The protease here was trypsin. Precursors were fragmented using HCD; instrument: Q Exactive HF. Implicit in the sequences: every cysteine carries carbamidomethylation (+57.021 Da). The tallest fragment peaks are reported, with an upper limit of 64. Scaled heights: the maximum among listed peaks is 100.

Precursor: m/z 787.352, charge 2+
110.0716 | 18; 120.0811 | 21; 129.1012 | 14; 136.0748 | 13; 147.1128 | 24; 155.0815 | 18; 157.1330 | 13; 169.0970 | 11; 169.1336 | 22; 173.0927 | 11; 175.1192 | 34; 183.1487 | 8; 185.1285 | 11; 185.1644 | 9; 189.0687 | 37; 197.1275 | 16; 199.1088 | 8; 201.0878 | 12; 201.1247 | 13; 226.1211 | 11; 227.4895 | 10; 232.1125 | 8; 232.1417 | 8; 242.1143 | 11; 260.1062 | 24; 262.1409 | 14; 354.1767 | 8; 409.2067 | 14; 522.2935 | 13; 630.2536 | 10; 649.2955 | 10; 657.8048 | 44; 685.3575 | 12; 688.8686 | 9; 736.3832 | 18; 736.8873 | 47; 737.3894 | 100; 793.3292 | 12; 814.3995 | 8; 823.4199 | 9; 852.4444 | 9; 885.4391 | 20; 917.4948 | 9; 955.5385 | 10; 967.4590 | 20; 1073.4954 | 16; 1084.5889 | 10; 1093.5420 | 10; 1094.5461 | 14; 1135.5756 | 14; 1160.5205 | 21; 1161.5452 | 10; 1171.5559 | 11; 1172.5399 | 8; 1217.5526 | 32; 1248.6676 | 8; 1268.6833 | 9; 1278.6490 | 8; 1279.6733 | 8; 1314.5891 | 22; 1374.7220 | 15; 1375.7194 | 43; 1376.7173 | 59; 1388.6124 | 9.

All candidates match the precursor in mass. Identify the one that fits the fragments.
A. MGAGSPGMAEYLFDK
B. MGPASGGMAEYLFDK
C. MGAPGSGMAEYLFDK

The answer is C.

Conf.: near certain, 99%
Explained peaks:
120.0811 → Imm-F
129.1012 → y1-H2O
136.0748 → Imm-Y
147.1128 → y1
189.0687 → b2
232.1125 → a3
242.1143 → internal PGS
260.1062 → b3
262.1409 → y2
409.2067 → y3
522.2935 → y4
649.2955 → y12-NH3++
657.8048 → y12++
685.3575 → y5
814.3995 → y6
885.4391 → y7
1073.4954 → y9
1160.5205 → y10
1217.5526 → y11
1314.5891 → y12